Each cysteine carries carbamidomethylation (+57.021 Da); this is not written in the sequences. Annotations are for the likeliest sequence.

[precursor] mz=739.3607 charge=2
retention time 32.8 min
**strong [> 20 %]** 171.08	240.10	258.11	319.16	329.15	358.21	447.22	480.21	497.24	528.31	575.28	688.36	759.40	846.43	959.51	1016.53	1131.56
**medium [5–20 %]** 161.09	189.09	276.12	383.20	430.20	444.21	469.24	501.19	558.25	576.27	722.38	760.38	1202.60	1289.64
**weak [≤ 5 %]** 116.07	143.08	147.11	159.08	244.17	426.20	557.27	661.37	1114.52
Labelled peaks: 147.11 is y1+; 319.16 is y3+; 447.22 is y4+; 575.28 is y5+; 688.36 is y6+; 759.40 is y7+; 846.43 is y8+; 959.51 is y9+; 1016.53 is y10+; 1131.56 is y11+; 1202.60 is y12+; 1289.64 is y13+; 189.09 is b2+; 276.12 is b3+; 430.20 is y4-NH3+; 557.27 is y5-H2O+; 558.25 is y5-NH3+; 171.08 is b2-H2O+; 258.11 is b3-H2O+; 329.15 is b4-H2O+; 501.19 is b6-H2O+; 161.09 is a2+; 159.08 is internal SA
Interpretation: STSAN(deam)GISAIQQGDK
Posterior probability: 0.99
PTMs: deamidation on N5
Formula: C59H100N18O26
Precursor mass error: +0.8 ppm
Intensity explained: 72%
Bond coverage: 12 of 14
Protein's organism: Homo sapiens
Observed mass: 1476.707 Da
Order taken from the database: S1-T2, G13-D14

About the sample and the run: Source species: Homo sapiens. Peptides were generated by digestion with trypsin. Fragmentation | HCD.